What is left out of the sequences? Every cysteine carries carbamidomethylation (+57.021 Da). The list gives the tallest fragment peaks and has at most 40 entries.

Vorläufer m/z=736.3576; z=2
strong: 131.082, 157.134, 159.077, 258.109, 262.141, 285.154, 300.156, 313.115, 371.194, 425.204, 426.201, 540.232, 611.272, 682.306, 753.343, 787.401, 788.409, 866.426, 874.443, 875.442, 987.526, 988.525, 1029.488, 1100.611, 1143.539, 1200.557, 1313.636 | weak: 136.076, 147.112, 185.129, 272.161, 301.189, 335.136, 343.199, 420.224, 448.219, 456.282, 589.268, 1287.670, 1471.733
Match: SALGNYIAAADYDK (almost certain)
Chemical formula: C65H98N16O23 | Calculated mass: 1470.6991 Da | Protein: Phosphoenolpyruvate carboxykinase [GTP] (LOC113494263, A0A7E5VJ54) | Protein's organism: Trichoplusia ni
Peak assignments:
  753.343 y7
  866.426 y8
  1200.557 y11
  1029.488 y9
  682.306 y6
  426.201 b5-NH3
  611.272 y5
  540.232 y4
  159.077 b2
  1143.539 y10
  425.204 y3
  131.082 a2
  258.109 internal AAD
  262.141 y2
  285.154 internal LGN
  1313.636 y12
  157.134 internal AL-CO
  589.268 b6-NH3
  272.161 b3
  147.112 y1
  185.129 internal AL
  136.076 imm Y
  335.136 internal GNY
  448.219 internal LGNY

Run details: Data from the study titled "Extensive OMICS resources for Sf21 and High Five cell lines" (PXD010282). The study covers Spodoptera frugiperda and Trichoplusia ni. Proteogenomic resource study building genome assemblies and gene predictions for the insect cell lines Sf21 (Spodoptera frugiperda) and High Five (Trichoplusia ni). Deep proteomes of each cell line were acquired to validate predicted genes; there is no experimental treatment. Sample details: strain: High Five; material: cells; extract: tryptic peptides, high pH reversed-phase prefractionated; method: MaxQuant Andromeda peak list, HCD FTMS. The digesting enzyme was trypsin. Peaks come from MaxQuant's processed lists, in which most multiply charged fragments are given as 1+.